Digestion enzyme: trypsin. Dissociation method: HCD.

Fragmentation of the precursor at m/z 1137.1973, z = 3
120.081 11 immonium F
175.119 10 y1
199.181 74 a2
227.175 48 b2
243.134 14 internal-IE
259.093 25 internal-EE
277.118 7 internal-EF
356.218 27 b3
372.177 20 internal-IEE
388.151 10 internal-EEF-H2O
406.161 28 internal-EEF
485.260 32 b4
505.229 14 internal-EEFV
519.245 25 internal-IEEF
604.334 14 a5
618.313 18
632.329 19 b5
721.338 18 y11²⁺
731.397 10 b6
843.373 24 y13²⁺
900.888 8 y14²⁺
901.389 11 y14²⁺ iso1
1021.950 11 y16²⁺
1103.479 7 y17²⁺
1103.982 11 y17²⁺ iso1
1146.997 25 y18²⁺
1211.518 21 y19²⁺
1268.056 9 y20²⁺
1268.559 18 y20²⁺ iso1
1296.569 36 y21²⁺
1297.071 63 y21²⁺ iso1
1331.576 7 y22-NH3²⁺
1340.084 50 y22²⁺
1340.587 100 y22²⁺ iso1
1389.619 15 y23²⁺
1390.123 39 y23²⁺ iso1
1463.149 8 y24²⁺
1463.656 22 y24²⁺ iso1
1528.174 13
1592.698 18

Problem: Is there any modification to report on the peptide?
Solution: The answer is yes: carbamidomethylation on C22 and carbamidomethylation on C26.

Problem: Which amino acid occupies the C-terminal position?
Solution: Arginine (R).

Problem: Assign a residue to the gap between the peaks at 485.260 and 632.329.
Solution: The residue mass of phenylalanine (F) is 147.068, which matches the gap of 147.069.

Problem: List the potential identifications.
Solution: IIEEFVSGLESYIEDEDSFRNC(cam)LLSC(cam)ER
P(correct): 0.99
Other contenders: -

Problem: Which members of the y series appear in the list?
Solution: y1, y11, y13, y14, y16, y17, y18, y19, y20, y21, y22, y23 and y24.

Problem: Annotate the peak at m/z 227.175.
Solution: The peak at m/z 227.175 is assigned to b2, which represents the first 2 residues (II), charge 1+.

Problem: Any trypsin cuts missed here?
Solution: The chain stayed uncut after R20, which makes 1.

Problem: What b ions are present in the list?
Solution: b2, b3, b4, b5 and b6.